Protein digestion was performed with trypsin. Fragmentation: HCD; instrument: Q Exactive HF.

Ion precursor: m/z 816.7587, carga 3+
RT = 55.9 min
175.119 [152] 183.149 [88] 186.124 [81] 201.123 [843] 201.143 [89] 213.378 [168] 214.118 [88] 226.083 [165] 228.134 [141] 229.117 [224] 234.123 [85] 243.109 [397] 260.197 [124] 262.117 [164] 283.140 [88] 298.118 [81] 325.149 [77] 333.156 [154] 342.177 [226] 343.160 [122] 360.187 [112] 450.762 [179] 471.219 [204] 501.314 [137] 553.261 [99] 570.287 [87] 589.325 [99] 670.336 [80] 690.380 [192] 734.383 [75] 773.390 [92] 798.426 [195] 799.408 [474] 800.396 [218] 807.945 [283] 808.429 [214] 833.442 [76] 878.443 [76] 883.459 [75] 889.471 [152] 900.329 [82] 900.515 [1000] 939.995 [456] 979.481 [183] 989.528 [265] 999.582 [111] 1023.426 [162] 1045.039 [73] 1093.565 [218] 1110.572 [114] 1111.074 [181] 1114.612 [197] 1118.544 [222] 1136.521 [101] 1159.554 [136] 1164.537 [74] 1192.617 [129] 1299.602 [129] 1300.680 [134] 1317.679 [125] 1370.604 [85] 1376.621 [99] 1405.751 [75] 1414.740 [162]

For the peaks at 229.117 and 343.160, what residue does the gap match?
Peak-to-peak difference 114.043; matches asparagine (N), residue mass 114.043.

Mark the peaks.
260.197 (y2 +IK), 589.325 (y5 +NNT), 690.380 (y6 +T), 900.515 (y8 +PL), 450.762 (y8^2+), 999.582 (y9 +V), 1114.612 (y10 +D), 1414.740 (y13 +DGK), 807.945 (y15^2+ +SI), 889.471 (y16^2+ +Y), 939.995 (y17^2+ +T), 989.528 (y18^2+ +V), 1110.572 (y20^2+ +NQ), 229.117 (b2 +DI), 343.160 (b3 +N), 471.219 (b4 +Q), 570.287 (b5 +V), 1045.039 (y19-NH3^2+), 325.149 (b3-H2O), 553.261 (b5-NH3), 201.123 (a2), 186.124 (internal GK), 228.134 (internal IN), 243.109 (internal NQ), 342.177 (internal NQV), 1111.074 (y20^2+ M+1)

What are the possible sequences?
1. DINQVTYSIDGKDVPLTNNTIK: 99%

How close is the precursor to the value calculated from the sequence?
m/z (calc) = 816.7587; error = 0.0 ppm.

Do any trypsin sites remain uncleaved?
Count: 1. Location: after K12.

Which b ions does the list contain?
b2, b3, b4 and b5.